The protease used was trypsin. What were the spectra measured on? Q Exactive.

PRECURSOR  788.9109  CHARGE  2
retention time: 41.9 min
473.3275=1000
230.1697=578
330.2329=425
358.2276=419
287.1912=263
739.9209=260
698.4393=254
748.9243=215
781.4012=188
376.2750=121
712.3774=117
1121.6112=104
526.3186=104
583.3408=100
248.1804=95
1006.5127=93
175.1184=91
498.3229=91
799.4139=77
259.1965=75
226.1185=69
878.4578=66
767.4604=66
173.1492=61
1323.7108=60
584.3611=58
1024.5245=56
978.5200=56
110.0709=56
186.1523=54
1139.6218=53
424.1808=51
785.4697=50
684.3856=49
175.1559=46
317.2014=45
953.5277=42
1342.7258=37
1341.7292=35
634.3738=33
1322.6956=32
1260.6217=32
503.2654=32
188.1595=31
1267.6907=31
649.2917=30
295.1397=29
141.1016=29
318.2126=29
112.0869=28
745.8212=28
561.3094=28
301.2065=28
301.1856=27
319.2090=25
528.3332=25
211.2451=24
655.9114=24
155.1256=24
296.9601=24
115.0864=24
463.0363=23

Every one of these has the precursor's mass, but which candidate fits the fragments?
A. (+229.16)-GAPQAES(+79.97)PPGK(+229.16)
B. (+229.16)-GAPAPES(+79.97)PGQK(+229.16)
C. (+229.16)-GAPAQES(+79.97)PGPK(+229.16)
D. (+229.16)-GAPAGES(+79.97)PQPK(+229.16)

D, (+229.16)-GAPAGES(+79.97)PQPK(+229.16).

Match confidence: 99%
Assigned peaks: 226.1185 (int. PQ), 230.1697 (whole tag), 259.1965 (a1), 287.1912 (b1), 330.2329 (a2), 358.2276 (b2), 376.2750 (y1), 473.3275 (y2), 498.3229 (a4), 526.3186 (b4), 561.3094 (y9-H3PO4++), 583.3408 (b5), 584.3611 (y3-NH3), 684.3856 (a6), 698.4393 (y4), 712.3774 (b6), 739.9209 (precursor-H3PO4++), 767.4604 (y5-H3PO4), 781.4012 (b7-H3PO4), 878.4578 (b8-H3PO4), 953.5277 (y7-H3PO4), 1006.5127 (b9-H3PO4), 1121.6112 (y9-H3PO4)